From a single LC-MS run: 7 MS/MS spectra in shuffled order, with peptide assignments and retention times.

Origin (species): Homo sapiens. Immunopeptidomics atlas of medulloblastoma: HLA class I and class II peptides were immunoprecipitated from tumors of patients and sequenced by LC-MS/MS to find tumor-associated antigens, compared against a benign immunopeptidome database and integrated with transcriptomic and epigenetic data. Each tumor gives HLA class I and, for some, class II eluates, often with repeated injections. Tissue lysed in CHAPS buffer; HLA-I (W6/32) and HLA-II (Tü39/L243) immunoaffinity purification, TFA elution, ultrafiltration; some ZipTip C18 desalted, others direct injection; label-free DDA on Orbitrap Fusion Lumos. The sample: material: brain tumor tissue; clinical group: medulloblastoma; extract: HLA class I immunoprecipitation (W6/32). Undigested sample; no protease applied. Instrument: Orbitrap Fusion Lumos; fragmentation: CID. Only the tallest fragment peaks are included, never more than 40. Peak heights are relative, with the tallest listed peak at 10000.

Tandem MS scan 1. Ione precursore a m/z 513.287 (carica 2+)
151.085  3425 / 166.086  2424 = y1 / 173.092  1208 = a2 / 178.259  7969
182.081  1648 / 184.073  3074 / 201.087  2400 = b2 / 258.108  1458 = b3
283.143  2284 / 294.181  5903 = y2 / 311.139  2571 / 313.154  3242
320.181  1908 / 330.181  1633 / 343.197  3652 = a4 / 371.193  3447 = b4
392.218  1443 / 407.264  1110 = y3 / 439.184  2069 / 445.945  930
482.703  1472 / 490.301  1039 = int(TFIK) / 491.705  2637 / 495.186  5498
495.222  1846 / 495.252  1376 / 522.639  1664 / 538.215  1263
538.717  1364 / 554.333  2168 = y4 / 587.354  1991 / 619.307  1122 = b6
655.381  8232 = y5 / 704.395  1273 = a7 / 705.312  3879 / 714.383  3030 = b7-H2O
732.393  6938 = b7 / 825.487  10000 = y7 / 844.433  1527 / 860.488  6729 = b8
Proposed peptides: {"AEGITFIKF": "99%"}
RT (min): 68.7

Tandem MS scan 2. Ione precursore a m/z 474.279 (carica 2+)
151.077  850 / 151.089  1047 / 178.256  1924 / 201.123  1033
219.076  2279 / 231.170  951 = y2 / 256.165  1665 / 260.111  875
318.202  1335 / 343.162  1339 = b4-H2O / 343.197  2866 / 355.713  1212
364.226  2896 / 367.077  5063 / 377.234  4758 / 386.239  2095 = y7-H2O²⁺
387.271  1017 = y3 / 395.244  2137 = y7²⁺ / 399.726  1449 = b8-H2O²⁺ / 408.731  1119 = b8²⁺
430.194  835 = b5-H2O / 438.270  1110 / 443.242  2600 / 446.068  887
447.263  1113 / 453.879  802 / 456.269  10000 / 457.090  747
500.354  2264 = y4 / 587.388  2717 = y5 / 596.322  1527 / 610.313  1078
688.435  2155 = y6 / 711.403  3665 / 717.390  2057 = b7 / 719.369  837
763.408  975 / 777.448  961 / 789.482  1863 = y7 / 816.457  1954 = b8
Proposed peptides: {"SATTSLRVL": "99%"}
RT (min): 42.9

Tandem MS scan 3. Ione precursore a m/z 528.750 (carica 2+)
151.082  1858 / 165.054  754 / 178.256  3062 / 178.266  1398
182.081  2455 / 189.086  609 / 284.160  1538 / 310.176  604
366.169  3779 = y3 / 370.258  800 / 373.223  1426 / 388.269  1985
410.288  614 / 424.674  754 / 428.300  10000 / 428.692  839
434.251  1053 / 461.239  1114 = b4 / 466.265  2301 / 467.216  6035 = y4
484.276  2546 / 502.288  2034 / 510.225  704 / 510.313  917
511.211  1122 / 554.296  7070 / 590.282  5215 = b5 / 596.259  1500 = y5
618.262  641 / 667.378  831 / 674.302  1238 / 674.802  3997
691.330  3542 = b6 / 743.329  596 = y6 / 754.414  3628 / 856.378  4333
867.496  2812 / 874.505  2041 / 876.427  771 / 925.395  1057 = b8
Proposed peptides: {"AEIFETSM[Oxidation]L": "99%"}
Another precursor seems to contribute: STISLPFKY [z=2] - 182.08 y1; 189.09 b2; 310.18 y2; 502.29 b5; 554.30 y4; 667.38 y5; 754.41 y6; 867.50 y7; 874.51 b8
RT (min): 64.9

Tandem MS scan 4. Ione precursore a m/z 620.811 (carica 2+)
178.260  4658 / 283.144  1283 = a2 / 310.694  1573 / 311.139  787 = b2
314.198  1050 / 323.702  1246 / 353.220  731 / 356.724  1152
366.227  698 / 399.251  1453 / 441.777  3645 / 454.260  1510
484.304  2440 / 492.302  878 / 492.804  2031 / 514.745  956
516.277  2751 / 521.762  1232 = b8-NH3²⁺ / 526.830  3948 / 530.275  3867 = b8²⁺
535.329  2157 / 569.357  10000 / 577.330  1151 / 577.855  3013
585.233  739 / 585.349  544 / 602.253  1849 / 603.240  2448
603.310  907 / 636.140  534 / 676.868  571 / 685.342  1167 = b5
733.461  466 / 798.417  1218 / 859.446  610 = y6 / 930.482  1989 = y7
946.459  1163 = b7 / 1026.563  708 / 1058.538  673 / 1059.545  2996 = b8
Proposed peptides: {"YFAFRNFLY": "99%"}
RT (min): 77.9

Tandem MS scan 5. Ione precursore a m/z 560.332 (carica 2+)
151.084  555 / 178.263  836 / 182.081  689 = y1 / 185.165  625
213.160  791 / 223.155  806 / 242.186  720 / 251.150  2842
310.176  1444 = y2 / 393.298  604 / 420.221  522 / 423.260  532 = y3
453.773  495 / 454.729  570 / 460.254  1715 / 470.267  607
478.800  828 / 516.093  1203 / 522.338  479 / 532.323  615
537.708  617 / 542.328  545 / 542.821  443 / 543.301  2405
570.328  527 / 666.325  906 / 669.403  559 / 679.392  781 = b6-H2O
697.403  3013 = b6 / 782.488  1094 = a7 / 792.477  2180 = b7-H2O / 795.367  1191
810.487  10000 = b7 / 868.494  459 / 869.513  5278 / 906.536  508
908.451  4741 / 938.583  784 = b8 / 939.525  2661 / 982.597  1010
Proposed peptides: {"AVLQWVLKY": "95%"}
RT (min): 63.5

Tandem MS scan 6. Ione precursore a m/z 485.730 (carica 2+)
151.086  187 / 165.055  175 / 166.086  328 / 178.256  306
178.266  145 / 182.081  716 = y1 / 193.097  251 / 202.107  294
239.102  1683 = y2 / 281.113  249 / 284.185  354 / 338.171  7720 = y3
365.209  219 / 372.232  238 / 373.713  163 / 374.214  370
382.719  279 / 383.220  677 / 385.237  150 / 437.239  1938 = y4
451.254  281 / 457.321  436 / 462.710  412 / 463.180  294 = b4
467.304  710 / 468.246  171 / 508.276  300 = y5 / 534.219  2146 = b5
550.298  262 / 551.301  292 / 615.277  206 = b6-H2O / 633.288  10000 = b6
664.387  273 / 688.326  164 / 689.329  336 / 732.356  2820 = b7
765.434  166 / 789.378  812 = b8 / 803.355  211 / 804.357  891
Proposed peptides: {"AEFDAVVGY": "99%"}
RT (min): 65.4

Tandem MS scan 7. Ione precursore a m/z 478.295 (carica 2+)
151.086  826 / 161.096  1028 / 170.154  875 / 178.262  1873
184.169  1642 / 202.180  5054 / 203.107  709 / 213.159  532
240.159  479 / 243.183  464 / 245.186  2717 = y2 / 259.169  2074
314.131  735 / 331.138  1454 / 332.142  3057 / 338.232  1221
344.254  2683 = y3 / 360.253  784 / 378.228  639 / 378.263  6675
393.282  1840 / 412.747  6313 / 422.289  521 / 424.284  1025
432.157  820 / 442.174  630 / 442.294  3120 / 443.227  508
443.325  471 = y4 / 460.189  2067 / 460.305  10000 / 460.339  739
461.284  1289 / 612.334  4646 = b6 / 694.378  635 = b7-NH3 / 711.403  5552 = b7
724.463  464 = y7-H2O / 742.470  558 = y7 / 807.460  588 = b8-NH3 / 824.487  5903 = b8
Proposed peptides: {"NVADLVVIL": "98%"}
RT (min): 89.6